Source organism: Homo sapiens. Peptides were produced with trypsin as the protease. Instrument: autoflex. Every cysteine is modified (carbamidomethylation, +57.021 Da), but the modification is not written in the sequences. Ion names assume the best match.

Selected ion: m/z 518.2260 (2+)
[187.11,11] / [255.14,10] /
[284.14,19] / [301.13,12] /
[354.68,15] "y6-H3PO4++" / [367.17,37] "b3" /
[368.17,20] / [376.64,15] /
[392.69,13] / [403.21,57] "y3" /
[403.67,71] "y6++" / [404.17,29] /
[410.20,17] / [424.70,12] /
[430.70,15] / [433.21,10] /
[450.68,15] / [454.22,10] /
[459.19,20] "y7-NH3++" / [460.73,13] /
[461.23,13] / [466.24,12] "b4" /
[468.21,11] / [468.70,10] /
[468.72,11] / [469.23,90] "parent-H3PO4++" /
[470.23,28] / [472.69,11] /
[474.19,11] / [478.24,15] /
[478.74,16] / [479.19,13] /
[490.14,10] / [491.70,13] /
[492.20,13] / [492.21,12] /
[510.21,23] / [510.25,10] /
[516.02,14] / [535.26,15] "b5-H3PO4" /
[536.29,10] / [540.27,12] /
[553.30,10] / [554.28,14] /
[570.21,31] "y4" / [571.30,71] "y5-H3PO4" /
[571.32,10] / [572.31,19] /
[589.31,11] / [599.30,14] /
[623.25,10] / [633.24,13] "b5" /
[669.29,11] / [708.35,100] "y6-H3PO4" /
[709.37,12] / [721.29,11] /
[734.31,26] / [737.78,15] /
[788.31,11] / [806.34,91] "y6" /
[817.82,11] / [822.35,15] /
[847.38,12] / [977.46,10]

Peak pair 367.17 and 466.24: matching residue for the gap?
The separation is 99.07, consistent with valine (V) at residue mass 99.07.

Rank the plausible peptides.
TQHVS[+79.9663]PMR
ID confidence: 0.95